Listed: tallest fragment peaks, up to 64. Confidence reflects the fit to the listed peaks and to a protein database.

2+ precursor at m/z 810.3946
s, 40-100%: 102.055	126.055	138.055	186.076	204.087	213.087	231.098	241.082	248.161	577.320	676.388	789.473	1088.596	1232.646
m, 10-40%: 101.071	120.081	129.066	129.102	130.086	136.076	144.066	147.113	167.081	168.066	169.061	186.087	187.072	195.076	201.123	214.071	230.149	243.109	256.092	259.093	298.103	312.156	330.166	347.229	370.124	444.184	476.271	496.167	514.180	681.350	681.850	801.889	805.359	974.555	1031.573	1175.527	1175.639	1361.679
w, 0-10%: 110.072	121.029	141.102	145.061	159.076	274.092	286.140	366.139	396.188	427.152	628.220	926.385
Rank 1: EEEGSGGGQLVTEVTK
Certainty: 99%
Mods: none
Error: +3.7 ppm
Species: Homo sapiens
Peak labels: 101.07 is immonium Q, 102.06 is a1, 129.10 is y1-H2O, 130.09 is y1-NH3, 145.06 is internal GS, 147.11 is y1, 159.08 is internal EG-CO, 169.06 is internal EG-H2O, 186.09 is internal GQ, 187.07 is internal EG, 201.12 is internal VT, 230.15 is y2-H2O, 231.10 is a2, 241.08 is b2-H2O, 243.11 is internal GGQ, 248.16 is y2, 259.09 is b2, 312.16 is internal VTE-H2O, 330.17 is internal VTE, 347.23 is y3, 370.12 is b3-H2O, 476.27 is y4, 514.18 is b5-H2O, 577.32 is y5, 628.22 is b7-H2O, 676.39 is y6, 681.35 is y14++, 681.85 is y14++ 13C, 789.47 is y7, 926.39 is b10-H2O, 974.56 is y9, 1031.57 is y10, 1088.60 is y11, 1232.65 is y13

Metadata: The material is from Homo sapiens. The study characterizes chondroitin sulfate linkage and heavy-chain cross-linkage region glycopeptides of the inter-alpha-trypsin inhibitor complex (bikunin) from human plasma, urine and cerebrospinal fluid. Tryptic glycopeptides were enriched by strong anion exchange with stepwise NaCl elution, partially depolymerized with chondroitinase ABC, and analyzed by LC-MS/MS under varying HCD conditions, including sodium adduct analysis and beta elimination. Recorded for this sample: material: urine; extract: strong anion exchange eluate, 0.4 M NaCl, chondroitinase ABC; method: Q Exactive, HCD. Dissociation method: HCD.